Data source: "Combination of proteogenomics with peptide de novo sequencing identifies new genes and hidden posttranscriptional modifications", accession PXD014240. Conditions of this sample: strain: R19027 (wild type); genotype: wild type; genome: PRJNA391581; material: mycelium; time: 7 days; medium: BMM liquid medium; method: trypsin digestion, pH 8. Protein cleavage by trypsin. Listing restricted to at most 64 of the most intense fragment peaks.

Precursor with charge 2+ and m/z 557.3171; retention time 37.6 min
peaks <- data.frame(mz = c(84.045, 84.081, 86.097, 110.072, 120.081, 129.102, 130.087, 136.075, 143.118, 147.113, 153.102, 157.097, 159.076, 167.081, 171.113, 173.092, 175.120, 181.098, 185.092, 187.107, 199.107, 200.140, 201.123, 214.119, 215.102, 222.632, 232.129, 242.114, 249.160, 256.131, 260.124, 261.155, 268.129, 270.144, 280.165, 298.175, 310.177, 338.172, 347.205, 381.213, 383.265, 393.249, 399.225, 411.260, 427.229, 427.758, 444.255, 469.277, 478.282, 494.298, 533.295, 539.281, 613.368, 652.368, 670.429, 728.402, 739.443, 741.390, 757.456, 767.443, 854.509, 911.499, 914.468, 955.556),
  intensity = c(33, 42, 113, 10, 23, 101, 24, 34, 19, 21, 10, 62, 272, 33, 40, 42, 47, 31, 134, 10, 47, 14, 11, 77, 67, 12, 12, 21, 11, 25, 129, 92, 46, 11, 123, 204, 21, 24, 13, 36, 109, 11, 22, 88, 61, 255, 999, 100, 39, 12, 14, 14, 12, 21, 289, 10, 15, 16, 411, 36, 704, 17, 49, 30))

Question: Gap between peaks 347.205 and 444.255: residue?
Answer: Measured gap 97.050 versus residue mass 97.053: a match to proline (P).

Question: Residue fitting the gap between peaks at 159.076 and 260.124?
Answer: With a residue mass of 101.048, threonine (T) matches the gap of 101.048.

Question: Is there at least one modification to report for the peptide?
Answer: Negative.

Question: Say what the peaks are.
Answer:
86.097	L/I immonium
157.097	int PS-CO
159.076	b2
167.081	int PS-H2O
171.113	int TP-CO
173.092	int AT
175.120	y1
181.098	int TP-H2O
185.092	int PS
199.107	int TP
201.123	int SL
232.129	a3
242.114	b3-H2O
260.124	b3
270.144	int ATP
280.165	int PSL-H2O
298.175	int PSL
347.205	y3
399.225	int TPSL
411.260	int PSLI
427.229	y4-NH3
427.758	y8²⁺
444.255	y4
469.277	y9-H2O²⁺
478.282	y9²⁺
539.281	b6-H2O
652.368	b7-H2O
670.429	y6
739.443	y7-H2O
757.456	y7
854.509	y8
955.556	y9

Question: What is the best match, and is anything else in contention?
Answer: SATPSLIPATR (99%)

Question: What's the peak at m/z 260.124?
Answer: m/z 260.124 is labelled b3, which refers to the first 3 residues (SAT), charge 1+.

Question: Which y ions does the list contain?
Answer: y1, y3, y4, y6, y7, y8 and y9.